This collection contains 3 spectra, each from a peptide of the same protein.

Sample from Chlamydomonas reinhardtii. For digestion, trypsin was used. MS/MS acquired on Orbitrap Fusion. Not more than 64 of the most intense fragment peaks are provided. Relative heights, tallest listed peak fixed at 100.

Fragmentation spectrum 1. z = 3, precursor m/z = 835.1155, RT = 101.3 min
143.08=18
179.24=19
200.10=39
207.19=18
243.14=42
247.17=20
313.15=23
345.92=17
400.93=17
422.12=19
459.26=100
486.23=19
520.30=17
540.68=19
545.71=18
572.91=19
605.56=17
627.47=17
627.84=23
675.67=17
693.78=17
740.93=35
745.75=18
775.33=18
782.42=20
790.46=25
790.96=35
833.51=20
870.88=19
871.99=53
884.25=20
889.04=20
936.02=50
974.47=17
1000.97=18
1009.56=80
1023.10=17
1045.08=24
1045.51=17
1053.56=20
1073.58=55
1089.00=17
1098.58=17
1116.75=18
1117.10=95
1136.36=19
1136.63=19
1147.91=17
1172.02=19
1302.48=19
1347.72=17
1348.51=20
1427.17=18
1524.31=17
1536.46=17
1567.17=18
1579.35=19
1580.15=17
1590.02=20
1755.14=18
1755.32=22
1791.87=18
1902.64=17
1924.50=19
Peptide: AAGASGAFQYVIIRPGGLVSEPGTGK [99%]
Ions assigned:
m/z 143.08: b2+
m/z 200.10: b3+
m/z 313.15: int. PGTG
m/z 459.26: y5+
m/z 486.23: b7+
m/z 627.84: y13++
m/z 740.93: y15++
m/z 790.46: y16++
m/z 790.96: y16++ 13C
m/z 871.99: y17++
m/z 936.02: y18++
m/z 1009.56: y19++
m/z 1045.08: y20++
m/z 1073.58: y21++
m/z 1098.58: y12+
m/z 1117.10: y22++

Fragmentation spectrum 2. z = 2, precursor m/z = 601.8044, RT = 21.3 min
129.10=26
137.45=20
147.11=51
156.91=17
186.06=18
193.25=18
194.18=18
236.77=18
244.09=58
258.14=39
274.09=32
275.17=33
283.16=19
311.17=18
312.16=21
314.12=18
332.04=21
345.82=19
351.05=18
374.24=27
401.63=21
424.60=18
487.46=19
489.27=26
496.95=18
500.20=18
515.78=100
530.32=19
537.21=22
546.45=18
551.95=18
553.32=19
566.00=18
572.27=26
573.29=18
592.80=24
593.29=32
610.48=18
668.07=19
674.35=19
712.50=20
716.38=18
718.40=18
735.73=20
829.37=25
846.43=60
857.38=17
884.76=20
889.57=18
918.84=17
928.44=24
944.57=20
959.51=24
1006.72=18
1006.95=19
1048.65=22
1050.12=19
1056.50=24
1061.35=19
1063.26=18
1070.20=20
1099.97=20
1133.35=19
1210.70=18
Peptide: GDALNKDDVQK [99%]
Ions assigned:
m/z 129.10: y1-H2O+
m/z 147.11: y1+
m/z 244.09: b3+
m/z 258.14: y2-NH3+
m/z 275.17: y2+
m/z 374.24: y3+
m/z 489.27: y4+
m/z 515.78: y9++
m/z 573.29: y10++
m/z 592.80: p-H2O++
m/z 593.29: p-NH3++
m/z 829.37: b8+
m/z 846.43: y7+
m/z 928.44: b9+
m/z 959.51: y8+
m/z 1056.50: b10+

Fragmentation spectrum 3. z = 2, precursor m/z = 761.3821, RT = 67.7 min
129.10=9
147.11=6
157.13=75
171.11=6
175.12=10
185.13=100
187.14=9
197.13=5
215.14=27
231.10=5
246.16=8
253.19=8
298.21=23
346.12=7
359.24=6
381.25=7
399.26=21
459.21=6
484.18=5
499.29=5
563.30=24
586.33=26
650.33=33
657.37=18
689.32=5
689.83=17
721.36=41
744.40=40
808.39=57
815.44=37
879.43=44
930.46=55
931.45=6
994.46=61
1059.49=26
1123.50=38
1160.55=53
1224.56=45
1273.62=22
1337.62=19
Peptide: AILTEDASASGM(ox)IAR [99%]
Ions assigned:
m/z 157.13: a2+
m/z 175.12: y1+
m/z 185.13: b2+
m/z 187.14: int. LT-CO
m/z 197.13: int. LT-H2O
m/z 215.14: int. LT
m/z 231.10: int. TE
m/z 246.16: y2+
m/z 298.21: b3+
m/z 346.12: int. TED
m/z 359.24: y3+
m/z 381.25: b4-H2O+
m/z 399.26: b4+
m/z 459.21: int. LTED
m/z 499.29: y5-CH4SO+
m/z 563.30: y5+
m/z 586.33: y6-CH4SO+
m/z 650.33: y6+
m/z 657.37: y7-CH4SO+
m/z 721.36: y7+
m/z 744.40: y8-CH4SO+
m/z 808.39: y8+
m/z 815.44: y9-CH4SO+
m/z 879.43: y9+
m/z 930.46: y10-CH4SO+
m/z 994.46: y10+
m/z 1123.50: y11+
m/z 1160.55: y12-CH4SO+
m/z 1224.56: y12+
m/z 1337.62: y13+

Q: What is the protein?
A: NAD(P)-binding domain-containing protein (CHLRE_06g300700v5, A0A2K3DR14).

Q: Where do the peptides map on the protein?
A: GDALNKDDVQK (98-108), AAGASGAFQYVIIRPGGLVSEPGTGK (191-216), AILTEDASASGMIAR (217-231).

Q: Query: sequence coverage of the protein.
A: Residues covered: 52; residues in the protein: 271; coverage: 19%.